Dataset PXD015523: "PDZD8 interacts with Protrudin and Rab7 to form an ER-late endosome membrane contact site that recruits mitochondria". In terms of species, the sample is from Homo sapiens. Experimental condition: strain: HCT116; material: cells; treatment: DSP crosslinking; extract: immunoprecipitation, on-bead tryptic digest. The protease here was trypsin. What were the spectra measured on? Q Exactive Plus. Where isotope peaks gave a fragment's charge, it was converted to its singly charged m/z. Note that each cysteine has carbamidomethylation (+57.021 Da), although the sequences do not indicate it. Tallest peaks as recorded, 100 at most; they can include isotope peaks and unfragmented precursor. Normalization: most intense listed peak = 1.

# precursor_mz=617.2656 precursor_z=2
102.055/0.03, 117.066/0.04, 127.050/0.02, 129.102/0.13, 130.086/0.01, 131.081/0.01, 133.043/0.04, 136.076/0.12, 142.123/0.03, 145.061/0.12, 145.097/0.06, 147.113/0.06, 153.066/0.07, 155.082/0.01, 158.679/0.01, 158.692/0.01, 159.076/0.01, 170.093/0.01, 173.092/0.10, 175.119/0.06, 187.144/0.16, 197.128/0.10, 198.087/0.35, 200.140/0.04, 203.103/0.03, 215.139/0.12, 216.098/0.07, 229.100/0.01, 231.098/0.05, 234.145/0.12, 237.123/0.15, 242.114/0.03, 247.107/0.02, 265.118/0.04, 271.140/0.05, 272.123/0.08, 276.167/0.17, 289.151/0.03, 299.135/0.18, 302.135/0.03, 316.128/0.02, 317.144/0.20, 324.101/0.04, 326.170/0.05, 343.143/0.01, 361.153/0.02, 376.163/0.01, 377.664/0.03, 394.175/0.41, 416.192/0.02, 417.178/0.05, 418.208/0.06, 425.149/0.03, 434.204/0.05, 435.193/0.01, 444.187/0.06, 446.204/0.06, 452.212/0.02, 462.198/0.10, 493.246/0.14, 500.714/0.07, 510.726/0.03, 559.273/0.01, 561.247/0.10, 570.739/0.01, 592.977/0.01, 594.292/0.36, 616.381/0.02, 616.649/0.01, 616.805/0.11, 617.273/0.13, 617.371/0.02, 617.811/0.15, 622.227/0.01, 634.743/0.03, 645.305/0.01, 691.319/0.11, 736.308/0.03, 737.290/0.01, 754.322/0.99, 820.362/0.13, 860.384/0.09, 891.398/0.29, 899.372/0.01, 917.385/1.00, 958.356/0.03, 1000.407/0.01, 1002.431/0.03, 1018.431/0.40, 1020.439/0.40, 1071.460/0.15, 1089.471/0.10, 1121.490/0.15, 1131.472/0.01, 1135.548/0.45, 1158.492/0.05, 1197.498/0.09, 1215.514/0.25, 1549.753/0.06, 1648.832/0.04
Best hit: GSATYCTVCSK
ID confidence: 0.99
Alternatives: -
Chemical formula: C49H80N14O19S2; Theoretical neutral mass: 1232.5166 Da; Explained intensity: 58%; Bonds covered: 9 of 10; Source protein: Cytoplasmic 60S subunit biogenesis factor ZNF622 (ZNF622, Q969S3); Residues: 64-74; Taxon: Homo sapiens; Order taken from the database: G1-S2
Identified fragments:
  117.066 a2
  127.050 b2-H2O
  129.102 y1-H2O
  130.086 y1-NH3
  131.081 SA-CO internal
  133.043 immonium C(cam)
  136.076 immonium Y
  145.061 b2
  145.097 AT-CO internal
  147.113 y1
  155.082 AT-H2O internal
  159.076 SA internal
  173.092 AT internal
  198.087 b3-H2O
  216.098 b3
  234.145 y2
  237.123 TY-CO internal
  247.107 TY-H2O internal
  265.118 TY internal
  289.151 a4
  299.135 b4-H2O
  317.144 b4
  324.101 YC internal
  343.143 CTV-H2O internal
  361.153 CTV internal
  376.163 y3-H2O
  377.664 y6++
  394.175 y3
  425.149 TYC internal
  462.198 b5-H2O
  493.246 y4
  500.714 y8-H2O++
  594.292 y5
  622.227 b6-H2O
  736.308 y6-H2O
  737.290 y6-NH3
  754.322 y6
  899.372 y7-H2O
  917.385 y7
  1018.431 y8
  1071.460 y9-H2O
  1089.471 y9
  1158.492 y10-H2O